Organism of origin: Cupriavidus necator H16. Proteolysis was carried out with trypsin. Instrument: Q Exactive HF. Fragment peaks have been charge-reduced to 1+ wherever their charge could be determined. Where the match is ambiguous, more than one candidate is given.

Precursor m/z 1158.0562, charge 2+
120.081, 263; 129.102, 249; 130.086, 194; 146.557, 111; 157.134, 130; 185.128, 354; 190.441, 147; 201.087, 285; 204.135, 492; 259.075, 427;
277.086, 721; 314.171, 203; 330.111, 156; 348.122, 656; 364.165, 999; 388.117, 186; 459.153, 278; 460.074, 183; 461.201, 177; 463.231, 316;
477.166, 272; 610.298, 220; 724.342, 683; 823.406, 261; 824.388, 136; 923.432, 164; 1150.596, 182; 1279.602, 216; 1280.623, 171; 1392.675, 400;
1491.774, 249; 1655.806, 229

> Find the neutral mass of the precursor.
2314.098 Da, found by subtracting 1.00728 from the m/z and multiplying the difference by 2.

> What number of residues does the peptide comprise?
20 residues in total.

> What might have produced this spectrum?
{"LAEM[Oxidation]EAYVLENNVVNFVC[Carbamidomethyl]GK": 0.99}

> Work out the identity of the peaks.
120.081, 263 imm. F; 129.102, 249 y1-H2O; 130.086, 194 y1-NH3; 146.557, 111 unknown; 157.134, 130 a2; 185.128, 354 b2; 190.441, 147 unknown; 201.087, 285 int. AE; 204.135, 492 y2; 259.075, 427 int. EM[Oxidation]-H2O;
277.086, 721 int. EM[Oxidation]; 314.171, 203 b3; 330.111, 156 int. AEM[Oxidation]-H2O; 348.122, 656 int. AEM[Oxidation]; 364.165, 999 y3; 388.117, 186 unknown; 459.153, 278 unknown; 460.074, 183 unknown; 461.201, 177 b4; 463.231, 316 y4;
477.166, 272 int. AEM[Oxidation]E; 610.298, 220 y5; 724.342, 683 y6; 823.406, 261 y7; 824.388, 136 unknown; 923.432, 164 b8; 1150.596, 182 unknown; 1279.602, 216 b11; 1280.623, 171 unknown; 1392.675, 400 y12;
1491.774, 249 y13; 1655.806, 229 unknown